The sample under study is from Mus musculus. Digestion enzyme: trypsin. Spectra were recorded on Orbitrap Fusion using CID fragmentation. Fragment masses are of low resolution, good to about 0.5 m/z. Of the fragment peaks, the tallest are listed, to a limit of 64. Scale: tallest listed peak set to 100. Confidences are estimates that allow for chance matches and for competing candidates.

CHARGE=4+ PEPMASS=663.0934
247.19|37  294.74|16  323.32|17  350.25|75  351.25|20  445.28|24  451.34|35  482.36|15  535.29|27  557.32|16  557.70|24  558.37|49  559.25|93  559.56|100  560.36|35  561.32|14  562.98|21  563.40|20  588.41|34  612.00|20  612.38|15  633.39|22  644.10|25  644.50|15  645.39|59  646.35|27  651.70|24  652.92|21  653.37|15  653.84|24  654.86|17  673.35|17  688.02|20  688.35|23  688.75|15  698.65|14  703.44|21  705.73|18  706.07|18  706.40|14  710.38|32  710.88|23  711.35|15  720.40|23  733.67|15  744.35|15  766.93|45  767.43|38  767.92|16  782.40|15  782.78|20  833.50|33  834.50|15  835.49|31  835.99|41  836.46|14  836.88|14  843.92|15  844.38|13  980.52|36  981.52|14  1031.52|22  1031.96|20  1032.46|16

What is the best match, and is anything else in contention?
[iTRAQ8plex]-DDGQLFHIDFGHFLDHK[iTRAQ8plex] (0.99)

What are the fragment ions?
y1 451.34 | y2 588.41 | y2(2+) 294.74 | y3 703.44 | y9(2+) 710.38 | y10(2+) 766.93 | y11(2+) 835.49 | b2 535.29 | b4 720.40 | b5 833.50 | b6 980.52 | b7(2+) 559.56 | b9(2+) 673.35 | b12(2+) 843.92 | b15(2+) 1031.52 | b5 M+1 834.50 | b6 M+1 981.52